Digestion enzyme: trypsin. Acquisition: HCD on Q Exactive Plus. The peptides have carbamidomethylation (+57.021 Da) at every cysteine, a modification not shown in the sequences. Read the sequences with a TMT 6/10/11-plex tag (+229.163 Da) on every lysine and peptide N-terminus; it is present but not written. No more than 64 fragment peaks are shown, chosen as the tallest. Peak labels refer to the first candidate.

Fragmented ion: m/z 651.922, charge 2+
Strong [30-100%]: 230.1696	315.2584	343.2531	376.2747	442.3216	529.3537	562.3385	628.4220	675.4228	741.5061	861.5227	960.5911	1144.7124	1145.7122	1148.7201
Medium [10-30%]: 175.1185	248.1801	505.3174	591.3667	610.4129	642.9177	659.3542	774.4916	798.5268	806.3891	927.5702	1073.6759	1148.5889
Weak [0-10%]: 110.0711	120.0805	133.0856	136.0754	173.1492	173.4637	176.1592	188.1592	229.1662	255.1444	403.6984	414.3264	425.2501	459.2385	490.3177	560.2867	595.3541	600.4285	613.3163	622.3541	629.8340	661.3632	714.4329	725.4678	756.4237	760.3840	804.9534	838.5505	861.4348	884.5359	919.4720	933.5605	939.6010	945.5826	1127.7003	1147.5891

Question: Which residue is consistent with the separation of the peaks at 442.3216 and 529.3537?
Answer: A gap of 87.0321 fits serine (S), residue mass 87.0320.

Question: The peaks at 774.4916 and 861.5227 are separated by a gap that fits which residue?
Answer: Here the gap is 87.0311, a match for serine (S) with its residue mass of 87.0320.

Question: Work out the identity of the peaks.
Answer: 230.1696: tag ion, 343.2531: b1, 960.5911: y7, 861.5227: y6, 562.3385: y3, 675.4228: y4, 628.4220: b4, 442.3216: b2, 376.2747: y1, 741.5061: b5, 529.3537: b3, 315.2584: a1, 774.4916: y5, 927.5702: b7, 798.5268: b6, 610.4129: b4-H2O, 505.3174: y2, 642.9177: precursor-H2O^2, 600.4285: a4, 414.3264: a2

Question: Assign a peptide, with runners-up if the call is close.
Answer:
1. IVSVIGEK	99%